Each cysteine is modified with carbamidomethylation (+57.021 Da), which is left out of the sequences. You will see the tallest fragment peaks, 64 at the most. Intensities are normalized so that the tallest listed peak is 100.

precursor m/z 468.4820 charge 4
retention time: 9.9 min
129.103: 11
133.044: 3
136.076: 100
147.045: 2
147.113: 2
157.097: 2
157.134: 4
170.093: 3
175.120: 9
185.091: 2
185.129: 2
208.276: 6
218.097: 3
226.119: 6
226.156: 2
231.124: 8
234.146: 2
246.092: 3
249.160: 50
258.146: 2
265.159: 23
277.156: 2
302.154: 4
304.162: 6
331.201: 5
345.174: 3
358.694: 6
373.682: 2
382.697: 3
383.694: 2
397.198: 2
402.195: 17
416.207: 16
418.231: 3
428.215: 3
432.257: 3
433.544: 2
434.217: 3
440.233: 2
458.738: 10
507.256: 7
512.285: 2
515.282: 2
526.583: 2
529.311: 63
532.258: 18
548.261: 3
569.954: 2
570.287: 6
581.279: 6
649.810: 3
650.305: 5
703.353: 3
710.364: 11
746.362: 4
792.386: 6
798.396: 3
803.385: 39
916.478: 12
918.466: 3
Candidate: YIAD[-18.0106]KHNMLGGCPKER [0.85]
Modifications: dehydration on D4
Error: +0.6 ppm
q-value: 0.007
From protein: Glutathione S-transferase class-mu 26 kDa isozyme (P08515)
Location: 74-89
Species: Schistosoma japonicum
Neutral mass: 1869.899 Da
Marked peaks:
129.103: 11 "?"
133.044: 3 "Imm-C(cam)"
136.076: 100 "Imm-Y"
147.045: 2 "?"
147.113: 2 "?"
157.097: 2 "?"
157.134: 4 "IA-CO internal"
170.093: 3 "?"
175.120: 9 "y1"
185.091: 2 "?"
185.129: 2 "IA internal"
208.276: 6 "?"
218.097: 3 "NM-CO internal"
226.119: 6 "D[-18.0106]K internal"
226.156: 2 "PK internal"
231.124: 8 "?"
234.146: 2 "?"
246.092: 3 "NM internal"
249.160: 50 "a2"
258.146: 2 "KE internal"
265.159: 23 "y4(2+)"
277.156: 2 "b2"
302.154: 4 "MLG internal"
304.162: 6 "y2"
331.201: 5 "?"
345.174: 3 "y5(2+)"
358.694: 6 "?"
373.682: 2 "y6(2+)"
382.697: 3 "?"
383.694: 2 "?"
397.198: 2 "?"
402.195: 17 "y7(2+)"
416.207: 16 "?"
418.231: 3 "?"
428.215: 3 "?"
432.257: 3 "y3"
433.544: 2 "y11(3+)"
434.217: 3 "AD[-18.0106]KH internal"
440.233: 2 "?"
458.738: 10 "y8(2+)"
507.256: 7 "?"
512.285: 2 "y4-NH3"
515.282: 2 "?"
526.583: 2 "?"
529.311: 63 "y4"
532.258: 18 "y14(3+)"
548.261: 3 "?"
569.954: 2 "y15(3+)"
570.287: 6 "?"
581.279: 6 "y10(2+)"
649.810: 3 "y11(2+)"
650.305: 5 "?"
703.353: 3 "?"
710.364: 11 "b6"
746.362: 4 "y6"
792.386: 6 "?"
798.396: 3 "?"
803.385: 39 "y7"
916.478: 12 "?"
918.466: 3 "?"

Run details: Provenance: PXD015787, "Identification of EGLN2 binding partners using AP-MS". The sample comes from Homo sapiens. Recorded for this sample: material: cell lysate GST pull-down; extract: GST affinity purification, tryptic peptides. Protease for the digest: trypsin. How were the spectra acquired? On Q Exactive, using HCD.